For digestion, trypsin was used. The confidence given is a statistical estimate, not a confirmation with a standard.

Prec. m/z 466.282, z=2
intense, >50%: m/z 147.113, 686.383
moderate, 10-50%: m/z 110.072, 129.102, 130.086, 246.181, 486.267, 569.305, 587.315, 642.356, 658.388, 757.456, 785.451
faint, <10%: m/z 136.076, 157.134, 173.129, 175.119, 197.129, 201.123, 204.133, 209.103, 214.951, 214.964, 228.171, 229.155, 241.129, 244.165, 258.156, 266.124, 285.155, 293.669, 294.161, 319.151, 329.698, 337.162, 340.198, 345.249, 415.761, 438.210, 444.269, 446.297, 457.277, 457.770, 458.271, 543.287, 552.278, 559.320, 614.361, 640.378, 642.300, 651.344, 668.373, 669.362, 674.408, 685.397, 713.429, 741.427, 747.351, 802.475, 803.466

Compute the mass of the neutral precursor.
A neutral mass of 930.549 Da follows from (m/z − 1.00728) × 2.

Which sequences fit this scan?
* TVRTEVVK [confident, 98%]

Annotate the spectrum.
[(686.383, "b6"), (147.113, "y1"), (587.315, "b5"), (658.388, "a6"), (129.102, "y1-18"), (785.451, "b7"), (130.086, "y1-17"), (757.456, "a7"), (246.181, "y2"), (569.305, "b5-18"), (486.267, "int(VRTE)"), (228.171, "y2-18"), (668.373, "b6-18"), (258.156, "int(RT)"), (201.123, "b2"), (713.429, "y6-18"), (458.271, "b4"), (294.161, "b5^2+"), (559.320, "a5"), (285.155, "b5-18^2+"), (457.277, "precursor-18^2+"), (669.362, "b6-17"), (173.129, "a2"), (457.770, "precursor-17^2+"), (340.198, "b3-17"), (345.249, "y3"), (229.155, "y2-17"), (415.761, "y7^2+")]

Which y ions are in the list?
y1, y2, y3 and y7.

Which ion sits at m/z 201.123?
At m/z 201.123: b2, corresponding to the first 2 residues (TV), charge 1+.

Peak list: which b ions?
b2, b4, b5, b6 and b7.